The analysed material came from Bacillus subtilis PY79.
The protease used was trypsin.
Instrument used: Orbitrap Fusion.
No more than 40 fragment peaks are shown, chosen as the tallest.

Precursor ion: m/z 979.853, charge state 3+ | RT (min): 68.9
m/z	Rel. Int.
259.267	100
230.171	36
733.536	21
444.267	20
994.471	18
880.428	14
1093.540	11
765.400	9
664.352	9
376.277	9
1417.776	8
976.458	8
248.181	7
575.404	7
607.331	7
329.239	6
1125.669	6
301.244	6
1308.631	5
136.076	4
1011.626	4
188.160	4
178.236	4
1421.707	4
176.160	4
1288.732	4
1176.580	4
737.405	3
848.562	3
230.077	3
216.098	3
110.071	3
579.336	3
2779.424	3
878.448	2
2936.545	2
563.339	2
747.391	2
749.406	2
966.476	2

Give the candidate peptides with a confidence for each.
[TMT6plex]-VDYGTN[Deamidated]NVTNLVEYNYDK[TMT6plex]K[TMT6plex]
Estimated probability: 95%

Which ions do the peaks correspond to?
376.277 y1 +K[TMT6plex]; 733.536 y2 +K[TMT6plex]; 848.562 y3 +D; 1011.626 y4 +Y; 1125.669 y5 +N; 563.339 y5 2+; 1288.732 y6 +Y; 1417.776 y7 +E; 329.239 b1 +[TMT6plex]-V; 444.267 b2 +D; 607.331 b3 +Y; 664.352 b4 +G; 765.400 b5 +T; 880.428 b6 +N[Deamidated]; 994.471 b7 +N; 1093.540 b8 +V; 1308.631 b10 +TN; 1421.707 b11 +L; 747.391 b5-H2O; 976.458 b7-H2O; 1176.580 b9-H2O; 301.244 a1; 579.336 a3; 737.405 a5; 966.476 a7; 216.098 internal TN; 230.077 internal N[Deamidated]N; 136.076 Imm-Y; 230.171 tag ion

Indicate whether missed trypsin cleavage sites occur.
1, located after K18.

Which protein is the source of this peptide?
Putative lipoprotein YerB (yerB, O34968), residues 205 to 223.